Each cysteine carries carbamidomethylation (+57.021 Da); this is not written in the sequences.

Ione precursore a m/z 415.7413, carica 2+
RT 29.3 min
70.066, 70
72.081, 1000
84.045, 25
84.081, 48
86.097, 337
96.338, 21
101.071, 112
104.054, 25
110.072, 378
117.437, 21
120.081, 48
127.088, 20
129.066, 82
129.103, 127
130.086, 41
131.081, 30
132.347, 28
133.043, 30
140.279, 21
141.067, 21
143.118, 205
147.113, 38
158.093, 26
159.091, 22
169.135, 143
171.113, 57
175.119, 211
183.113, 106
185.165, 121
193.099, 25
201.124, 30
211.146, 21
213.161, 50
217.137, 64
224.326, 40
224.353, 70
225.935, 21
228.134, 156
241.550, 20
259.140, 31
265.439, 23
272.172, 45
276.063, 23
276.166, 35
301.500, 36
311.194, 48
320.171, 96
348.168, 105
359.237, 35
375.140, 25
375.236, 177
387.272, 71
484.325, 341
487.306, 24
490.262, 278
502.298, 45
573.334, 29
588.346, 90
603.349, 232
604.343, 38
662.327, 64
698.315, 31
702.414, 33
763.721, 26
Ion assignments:
- immonium V, 72.081
- immonium L/I, 86.097
- a2, 101.071
- b2, 129.066
- int AV-28, 143.118
- y1-17, 158.093
- int AV, 171.113
- y1, 175.119
- int VT-18, 183.113
- int VL-28, 185.165
- int VT, 201.124
- int VL, 213.161
- b3, 228.134
- y2-17, 259.140
- y2, 276.166
- y3, 375.236
- y4, 490.262
- y5, 603.349
- y6, 702.414
Proposed sequence: GAVLDVTR
Probability correct: 0.99
Close rivals: n/a
Mods: none
Elemental formula: C35H63N11O12
Theoretical neutral mass: 829.4658 Da
Mass error: +2.7 ppm
Share of listed intensity explained: 56%
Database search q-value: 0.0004
Organism: Streptomyces peucetius
Observed mass: 829.468 Da
Order taken from the database: G1-A2

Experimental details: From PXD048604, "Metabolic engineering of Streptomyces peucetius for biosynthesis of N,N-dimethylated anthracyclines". The biological material was derived from Streptomyces peucetius subsp. caesius. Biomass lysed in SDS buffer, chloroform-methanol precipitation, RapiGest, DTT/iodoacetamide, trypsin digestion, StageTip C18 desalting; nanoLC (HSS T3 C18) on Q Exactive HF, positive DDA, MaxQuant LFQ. Proteins were cut into peptides with trypsin. Measured on Q Exactive HF (HCD).